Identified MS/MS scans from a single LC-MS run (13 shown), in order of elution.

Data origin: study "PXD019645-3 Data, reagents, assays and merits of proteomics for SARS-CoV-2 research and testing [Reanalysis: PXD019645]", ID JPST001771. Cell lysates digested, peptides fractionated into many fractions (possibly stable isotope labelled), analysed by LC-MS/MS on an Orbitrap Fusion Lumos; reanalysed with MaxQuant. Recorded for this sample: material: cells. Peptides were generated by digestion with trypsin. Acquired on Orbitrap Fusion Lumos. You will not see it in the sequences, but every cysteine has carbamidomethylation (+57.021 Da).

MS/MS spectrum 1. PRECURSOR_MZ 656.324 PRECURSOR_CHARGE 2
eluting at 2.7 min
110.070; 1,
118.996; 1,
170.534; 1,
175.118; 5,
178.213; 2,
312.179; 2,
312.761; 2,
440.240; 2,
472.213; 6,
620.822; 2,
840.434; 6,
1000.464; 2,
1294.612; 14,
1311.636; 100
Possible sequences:
#1 RAEDLSAEQHR 0.90
Order not shown by the fragments: R1-D4, L5-E8
Ion assignments:
mz,ion
1311.636,precursor
840.434,y7
472.213,b4
175.118,y1
312.179,y2
1000.464,b9
440.240,y3
110.070,Imm-H

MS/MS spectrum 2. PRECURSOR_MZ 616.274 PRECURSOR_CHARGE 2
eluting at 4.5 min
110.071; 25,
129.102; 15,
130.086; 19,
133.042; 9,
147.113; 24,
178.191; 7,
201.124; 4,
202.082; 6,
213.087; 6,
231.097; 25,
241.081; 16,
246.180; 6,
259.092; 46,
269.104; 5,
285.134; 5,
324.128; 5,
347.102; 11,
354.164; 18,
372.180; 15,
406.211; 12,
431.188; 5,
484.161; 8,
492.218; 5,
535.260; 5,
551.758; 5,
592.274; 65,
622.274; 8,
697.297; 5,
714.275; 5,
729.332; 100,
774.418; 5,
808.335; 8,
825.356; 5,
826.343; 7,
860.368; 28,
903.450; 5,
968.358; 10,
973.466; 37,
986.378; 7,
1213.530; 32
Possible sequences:
#1 EELMHGECVK 0.99
Order not shown by the fragments: none
Ion assignments:
mz,ion
729.332,y6
592.274,y5
259.092,b2
973.466,y8
860.368,y7
110.071,Imm-H
231.097,a2
147.113,y1
130.086,y1-17
354.164,b3-18
241.081,b2-18
129.102,y1-18
372.180,b3
406.211,y3
347.102,internal GEC
968.358,b8-18
133.042,Imm-C(cam)
808.335,b7-18
484.161,internal HGEC
622.274,b5-18
986.378,b8
826.343,b7
246.180,y2
535.260,y4
269.104,internal MH
551.758,y9^2
697.297,b6
324.128,internal HGE

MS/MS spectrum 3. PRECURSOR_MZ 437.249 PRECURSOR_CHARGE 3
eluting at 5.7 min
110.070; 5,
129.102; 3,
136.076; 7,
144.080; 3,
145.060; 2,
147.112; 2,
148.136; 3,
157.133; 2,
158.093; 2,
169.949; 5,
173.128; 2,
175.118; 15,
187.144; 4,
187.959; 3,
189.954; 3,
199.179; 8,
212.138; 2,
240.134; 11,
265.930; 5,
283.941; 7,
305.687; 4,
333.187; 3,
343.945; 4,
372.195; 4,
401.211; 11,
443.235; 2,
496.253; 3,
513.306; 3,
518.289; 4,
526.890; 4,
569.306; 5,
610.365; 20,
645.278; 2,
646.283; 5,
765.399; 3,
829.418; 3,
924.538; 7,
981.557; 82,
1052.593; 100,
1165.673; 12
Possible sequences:
#1 GSLAGGTRPPQLR 0.99
Order not shown by the fragments: G1-S2, G6-R8, P10-L12
Ion assignments:
mz,ion
1052.593,y10
981.557,y9
610.365,y5
175.118,y1
1165.673,y11
240.134,b3-18
924.538,y8
305.687,y5^2
518.289,y10-17^2
513.306,y4
158.093,y1-17
145.060,b2

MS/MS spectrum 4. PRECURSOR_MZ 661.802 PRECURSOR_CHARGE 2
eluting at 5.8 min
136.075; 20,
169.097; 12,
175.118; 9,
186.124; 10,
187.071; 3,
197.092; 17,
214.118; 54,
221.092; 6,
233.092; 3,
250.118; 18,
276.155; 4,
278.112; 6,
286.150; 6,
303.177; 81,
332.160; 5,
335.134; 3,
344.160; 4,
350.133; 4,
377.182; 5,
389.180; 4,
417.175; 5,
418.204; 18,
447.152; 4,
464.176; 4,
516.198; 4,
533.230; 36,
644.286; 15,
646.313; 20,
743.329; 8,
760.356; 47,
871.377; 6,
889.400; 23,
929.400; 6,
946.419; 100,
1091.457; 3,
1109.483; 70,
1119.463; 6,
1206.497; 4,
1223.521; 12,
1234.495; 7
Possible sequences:
#1 VNYGENIDDQR 0.99
Order not shown by the fragments: none
Ion assignments:
mz,ion
946.419,y8
303.177,y2
1109.483,y9
214.118,b2
760.356,y6
533.230,y4
889.400,y7
136.075,Imm-Y
646.313,y5
250.118,internal NY-28
418.204,y3
197.092,b2-17
1223.521,y10
186.124,a2
175.118,y1
743.329,y6-17
221.092,internal YG
929.400,y8-17
286.150,y2-17
278.112,internal NY
417.175,b4-17
377.182,b3
350.133,internal YGE
516.198,y4-17
1206.497,y10-17
464.176,internal NYGE
187.071,internal GE
335.134,internal NYG

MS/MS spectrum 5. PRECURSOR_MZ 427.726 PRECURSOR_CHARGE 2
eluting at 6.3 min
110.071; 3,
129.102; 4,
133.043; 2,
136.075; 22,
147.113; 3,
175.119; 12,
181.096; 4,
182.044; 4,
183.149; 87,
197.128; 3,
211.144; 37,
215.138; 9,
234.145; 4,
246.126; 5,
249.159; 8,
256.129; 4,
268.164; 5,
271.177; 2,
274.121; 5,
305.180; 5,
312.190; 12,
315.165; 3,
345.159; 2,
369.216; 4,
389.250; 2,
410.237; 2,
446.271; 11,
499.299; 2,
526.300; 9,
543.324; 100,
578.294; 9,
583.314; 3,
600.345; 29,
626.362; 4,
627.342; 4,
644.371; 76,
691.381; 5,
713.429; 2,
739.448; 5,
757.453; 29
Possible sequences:
#1 YLCIASK 0.90
Order not shown by the fragments: C3-I4
Ion assignments:
mz,ion
136.075,Imm-Y
578.294,y5
249.159,a2
691.381,y6
305.180,y3
129.102,y1-18
234.145,y2
147.113,y1
133.043,Imm-C(cam)

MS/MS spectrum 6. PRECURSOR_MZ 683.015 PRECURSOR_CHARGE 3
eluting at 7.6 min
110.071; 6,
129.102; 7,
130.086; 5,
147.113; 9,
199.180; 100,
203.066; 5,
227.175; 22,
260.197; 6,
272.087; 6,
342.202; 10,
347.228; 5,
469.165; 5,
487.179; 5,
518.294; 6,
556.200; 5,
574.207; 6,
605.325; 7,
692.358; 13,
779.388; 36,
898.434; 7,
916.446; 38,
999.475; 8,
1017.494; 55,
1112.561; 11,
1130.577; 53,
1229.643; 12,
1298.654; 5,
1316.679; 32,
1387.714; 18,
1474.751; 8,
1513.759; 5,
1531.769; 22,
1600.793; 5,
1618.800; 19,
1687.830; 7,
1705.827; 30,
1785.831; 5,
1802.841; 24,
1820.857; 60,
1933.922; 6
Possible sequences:
#1 LIDSSGSASVLTHSSSGNSLK 0.99
Order not shown by the fragments: G17-N18
Ion assignments:
mz,ion
199.180,a2
1820.857,y19
1017.494,y10
1130.577,y11
916.446,y9
779.388,y8
1316.679,y13
1705.827,y18
1802.841,y19-18
227.175,b2
1531.769,y16
1618.800,y17
1387.714,y14
692.358,y7
1229.643,y12
1112.561,y11-18
342.202,b3
147.113,y1
999.475,y10-18
1474.751,y15
129.102,y1-18
605.325,y6
898.434,y9-18
1687.830,y18-18
110.071,Imm-H
260.197,y2
518.294,y5
347.228,y3
1513.759,y16-18
130.086,y1-17
1600.793,y17-18
203.066,internal DS

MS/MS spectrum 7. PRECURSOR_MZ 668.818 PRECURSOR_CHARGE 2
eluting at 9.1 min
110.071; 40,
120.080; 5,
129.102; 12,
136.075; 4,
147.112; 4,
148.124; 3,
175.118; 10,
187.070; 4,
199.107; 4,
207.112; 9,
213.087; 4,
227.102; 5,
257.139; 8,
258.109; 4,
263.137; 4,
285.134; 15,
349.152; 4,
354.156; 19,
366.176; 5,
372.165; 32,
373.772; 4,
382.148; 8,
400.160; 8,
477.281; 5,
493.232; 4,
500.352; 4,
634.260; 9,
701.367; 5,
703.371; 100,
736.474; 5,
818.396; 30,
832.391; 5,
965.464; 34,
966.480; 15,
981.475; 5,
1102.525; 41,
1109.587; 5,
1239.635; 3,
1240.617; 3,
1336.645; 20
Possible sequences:
#1 SFHFDPLSSGSR 0.99
Order not shown by the fragments: S1-F2, P6-L7, S8-S11
Ion assignments:
mz,ion
703.371,y7
1102.525,y10
110.071,Imm-H
965.464,y9
372.165,b3
818.396,y8
354.156,b3-18
285.134,internal FH
175.118,y1
207.112,a2
634.260,b5
400.160,internal HFD
257.139,internal FH-28
120.080,Imm-F
493.232,y5
213.087,internal DP

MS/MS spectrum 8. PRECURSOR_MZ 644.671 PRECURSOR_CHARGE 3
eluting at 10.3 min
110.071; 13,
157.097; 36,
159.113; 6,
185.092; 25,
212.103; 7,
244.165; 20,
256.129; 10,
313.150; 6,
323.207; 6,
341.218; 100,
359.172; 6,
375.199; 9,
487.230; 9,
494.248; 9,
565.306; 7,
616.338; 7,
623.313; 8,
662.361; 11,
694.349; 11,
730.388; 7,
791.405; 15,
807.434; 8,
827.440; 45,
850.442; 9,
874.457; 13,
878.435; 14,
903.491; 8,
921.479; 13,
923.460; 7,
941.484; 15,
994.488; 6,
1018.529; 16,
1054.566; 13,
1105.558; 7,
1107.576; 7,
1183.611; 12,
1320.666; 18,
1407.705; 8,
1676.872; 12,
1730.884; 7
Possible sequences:
#1 SPAGSIVHELNPNFQPPK 0.99
Order not shown by the fragments: S1-P2, S5-V7, F14-Q15, P17-K18
Ion assignments:
mz,ion
341.218,y3
827.440,y7
157.097,a2
185.092,b2
244.165,y2
1320.666,y11
941.484,y8
878.435,b9
110.071,Imm-H
874.457,y16^2
1054.566,y9
1676.872,y15
1183.611,y10
256.129,b3
850.442,a9
375.199,b8^2
487.230,internal PNFQ
1105.558,b11
1730.884,y16-17
730.388,y6
616.338,y5
212.103,internal NP
359.172,internal PNF
323.207,y3-18
313.150,b4

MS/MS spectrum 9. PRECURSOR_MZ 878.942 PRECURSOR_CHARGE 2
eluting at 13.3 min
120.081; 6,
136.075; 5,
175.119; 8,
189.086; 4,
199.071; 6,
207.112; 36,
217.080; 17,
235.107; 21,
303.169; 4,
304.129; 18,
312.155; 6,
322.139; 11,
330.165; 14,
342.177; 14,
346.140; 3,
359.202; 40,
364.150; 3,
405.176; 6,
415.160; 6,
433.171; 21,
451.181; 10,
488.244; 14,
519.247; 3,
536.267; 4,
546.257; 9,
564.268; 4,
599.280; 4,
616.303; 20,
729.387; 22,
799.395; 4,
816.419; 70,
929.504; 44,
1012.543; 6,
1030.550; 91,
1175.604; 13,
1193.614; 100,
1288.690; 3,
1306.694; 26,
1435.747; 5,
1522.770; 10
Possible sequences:
#1 SFSELYTLSLQEPSR 0.99
Order not shown by the fragments: S1-F2, P13-S14
Ion assignments:
mz,ion
1193.614,y10
1030.550,y9
816.419,y7
929.504,y8
359.202,y3
207.112,a2
1306.694,y11
729.387,y6
235.107,b2
433.171,b4-18
616.303,y5
304.129,b3-18
217.080,internal SE
488.244,y4
342.177,y3-17
330.165,internal SEL
1175.604,y10-18
322.139,b3
451.181,b4
1522.770,y13
546.257,b5-18
175.119,y1
120.081,Imm-F
312.155,internal SEL-18
1012.543,y9-18
199.071,internal SE-18
136.075,Imm-Y
1435.747,y12
536.267,a5
599.280,y5-17
189.086,internal SE-28
564.268,b5
799.395,y7-17
1288.690,y11-18
346.140,internal FSE-18
364.150,internal FSE

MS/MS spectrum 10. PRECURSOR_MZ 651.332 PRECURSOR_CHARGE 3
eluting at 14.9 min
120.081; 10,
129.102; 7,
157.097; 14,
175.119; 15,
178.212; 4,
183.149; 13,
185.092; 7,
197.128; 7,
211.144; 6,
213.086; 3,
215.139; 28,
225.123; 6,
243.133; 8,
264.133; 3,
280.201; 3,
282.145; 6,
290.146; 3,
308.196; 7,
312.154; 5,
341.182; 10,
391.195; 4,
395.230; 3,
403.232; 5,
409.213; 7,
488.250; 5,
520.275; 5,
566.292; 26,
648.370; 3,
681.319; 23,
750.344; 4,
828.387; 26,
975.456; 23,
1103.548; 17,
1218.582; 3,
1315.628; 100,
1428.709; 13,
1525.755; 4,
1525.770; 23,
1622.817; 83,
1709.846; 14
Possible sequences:
#1 ELSPPLPDKFFDYIDR 0.99
Order not shown by the fragments: E1-L2
Ion assignments:
mz,ion
1315.628,y10
1622.817,y13
215.139,a2
828.387,y6
566.292,y4
975.456,y7
681.319,y5
1525.770,y12
1103.548,y8
175.119,y1
1709.846,y14
157.097,internal SP-28
1428.709,y11
183.149,internal PL-28
120.081,Imm-F
341.182,internal PDK
243.133,b2
308.196,internal PPL
185.092,internal SP
282.145,internal SPP
211.144,internal PL
225.123,b2-18
520.275,internal PPLPD
312.154,b3-18
403.232,y3
488.250,internal PDKF
750.344,internal PDKFFD
391.195,internal DKF
264.133,internal SPP-18
648.370,internal PPLPDK
1218.582,y9
213.086,internal PD
395.230,internal LSPP
290.146,y2

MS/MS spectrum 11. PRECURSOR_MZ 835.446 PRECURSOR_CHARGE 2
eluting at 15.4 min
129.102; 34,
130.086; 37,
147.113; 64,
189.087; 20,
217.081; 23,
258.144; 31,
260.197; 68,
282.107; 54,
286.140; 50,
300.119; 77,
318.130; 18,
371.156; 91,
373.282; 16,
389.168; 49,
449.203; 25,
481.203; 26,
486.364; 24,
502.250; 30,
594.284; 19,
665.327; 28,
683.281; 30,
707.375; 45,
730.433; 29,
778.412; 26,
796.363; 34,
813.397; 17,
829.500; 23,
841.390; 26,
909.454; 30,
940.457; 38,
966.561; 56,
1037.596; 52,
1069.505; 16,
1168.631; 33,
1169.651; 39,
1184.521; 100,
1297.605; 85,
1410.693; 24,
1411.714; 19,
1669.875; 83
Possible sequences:
#1 DTTALMAHVEDLIIK 0.99
Order not shown by the fragments: D1-T2
Ion assignments:
mz,ion
1184.521,b11
371.156,b4-18
1297.605,b12
1669.875,precursor
300.119,b3-18
260.197,y2
147.113,y1
966.561,y8
1037.596,y9
389.168,b4
940.457,b9
130.086,y1-17
129.102,y1-18
1168.631,y10
502.250,b5
730.433,y6
841.390,b8
481.203,internal HVED
486.364,y4
1410.693,b13
217.081,b2
829.500,y7
189.087,a2
318.130,b3
813.397,a8
1069.505,b10
373.282,y3

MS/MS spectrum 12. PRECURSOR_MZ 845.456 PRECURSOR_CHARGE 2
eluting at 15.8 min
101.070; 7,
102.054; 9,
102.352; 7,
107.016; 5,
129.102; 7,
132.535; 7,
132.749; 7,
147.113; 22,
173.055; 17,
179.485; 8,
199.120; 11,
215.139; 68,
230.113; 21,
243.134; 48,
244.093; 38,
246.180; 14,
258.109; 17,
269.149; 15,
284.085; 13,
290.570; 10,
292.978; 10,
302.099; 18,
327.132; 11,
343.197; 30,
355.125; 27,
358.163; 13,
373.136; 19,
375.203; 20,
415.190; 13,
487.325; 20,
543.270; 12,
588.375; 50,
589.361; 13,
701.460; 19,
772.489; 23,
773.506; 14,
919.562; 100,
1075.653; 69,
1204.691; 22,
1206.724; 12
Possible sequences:
#1 LEDGAEGVFAITQLVK 0.99
Order not shown by the fragments: L1-E2, G7-V8, Q13-L14
Ion assignments:
mz,ion
919.562,y8
1075.653,y10
215.139,a2
588.375,y5
243.134,b2
244.093,internal DGA
343.197,internal ITQ
772.489,y7
1204.691,y11
147.113,y1
230.113,internal TQ
487.325,y4
375.203,internal GVFA
373.136,internal EDGA
701.460,y6
302.099,internal EDG
258.109,internal GAE
173.055,internal DG
246.180,y2
415.190,b4
358.163,b3
102.054,Imm-E
101.070,Imm-Q
129.102,y1-18

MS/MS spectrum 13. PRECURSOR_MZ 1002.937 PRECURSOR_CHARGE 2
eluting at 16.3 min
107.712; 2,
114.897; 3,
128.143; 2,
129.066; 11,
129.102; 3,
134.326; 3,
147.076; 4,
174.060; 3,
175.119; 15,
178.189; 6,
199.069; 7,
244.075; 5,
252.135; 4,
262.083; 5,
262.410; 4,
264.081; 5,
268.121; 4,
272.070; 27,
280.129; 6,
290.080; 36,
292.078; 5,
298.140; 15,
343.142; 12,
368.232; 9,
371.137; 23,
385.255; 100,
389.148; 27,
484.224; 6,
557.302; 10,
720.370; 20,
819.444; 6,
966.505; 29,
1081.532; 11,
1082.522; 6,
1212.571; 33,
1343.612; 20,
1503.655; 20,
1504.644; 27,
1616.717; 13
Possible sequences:
#1 ECVICMMDFVYGDPIR 0.99
Order not shown by the fragments: E1-C2, G12-D13, P14-I15
Ion assignments:
mz,ion
385.255,y3
290.080,b2
1212.571,y10
966.505,y8
389.148,b3
272.070,b2-18
371.137,b3-18
1343.612,y11
1503.655,y12
720.370,y6
175.119,y1
1616.717,y13
1081.532,y9
557.302,y5
368.232,y3-17
819.444,y7
484.224,b4-18
264.081,internal CM-28
262.083,a2
292.078,internal CM